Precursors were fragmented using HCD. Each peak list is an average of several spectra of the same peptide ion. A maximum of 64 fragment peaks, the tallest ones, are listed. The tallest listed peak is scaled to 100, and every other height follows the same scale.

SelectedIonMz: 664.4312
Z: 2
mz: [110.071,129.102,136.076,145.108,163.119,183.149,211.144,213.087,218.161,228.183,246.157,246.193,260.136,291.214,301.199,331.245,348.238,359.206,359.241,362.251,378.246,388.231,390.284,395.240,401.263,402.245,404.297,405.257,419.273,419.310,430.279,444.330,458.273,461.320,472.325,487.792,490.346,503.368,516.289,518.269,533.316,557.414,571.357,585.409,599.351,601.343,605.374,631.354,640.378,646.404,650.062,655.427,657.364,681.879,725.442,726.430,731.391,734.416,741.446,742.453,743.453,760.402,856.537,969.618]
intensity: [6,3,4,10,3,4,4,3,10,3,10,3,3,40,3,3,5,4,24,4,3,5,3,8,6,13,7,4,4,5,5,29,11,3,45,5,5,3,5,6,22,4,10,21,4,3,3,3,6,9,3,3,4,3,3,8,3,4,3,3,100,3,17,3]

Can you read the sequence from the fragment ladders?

A precursor at m/z 664.4312 with charge 2+ means a neutral mass of 1326.848 Da.

The y series goes from the C-terminus, and its starting value is water plus a proton (19.018):
y1 291.214: +272.196 = K(+144.10)
y2 419.273: +128.059 = Q
y3 533.316: +114.043 = N
y4 646.404: +113.088 = L/I
y5 743.453: +97.049 = P
y6 856.537: +113.084 = L/I
y7 969.618: +113.081 = L/I
End of the y ladder to MH+: 358.24 = perhaps L/I + T, after taking off the terminal +144.10 (order unknown)

b series, N-terminal end first, starting from the mass of a proton (1.007):
b1 246.157: +245.150 = T with the terminal +144.10
b2 359.241: +113.084 = L/I
b3 472.325: +113.084 = L/I
b4 585.409: +113.084 = L/I

Matched peptide: (+144.10)-TLIIPLNQK(+144.10). Calculated mass: 1326.848 Da. The ladders do not distinguish L from I.

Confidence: 99%
Ion assignments:
- cleaved tag, 145.108
- internal-IP-CO, 183.149
- internal-IP, 211.144
- a1, 218.161
- b1, 246.157
- y1, 291.214
- a2, 331.245
- b2, 359.241
- y2-H2O, 401.263
- y2-NH3, 402.245
- y2, 419.273
- a3, 444.330
- b3, 472.325
- y3-NH3, 516.289
- y3, 533.316
- a4, 557.414
- b4, 585.409
- y4, 646.404
- precursor-H2O^2, 655.427
- y5-NH3, 726.430
- y5, 743.453
- y6, 856.537
- y7, 969.618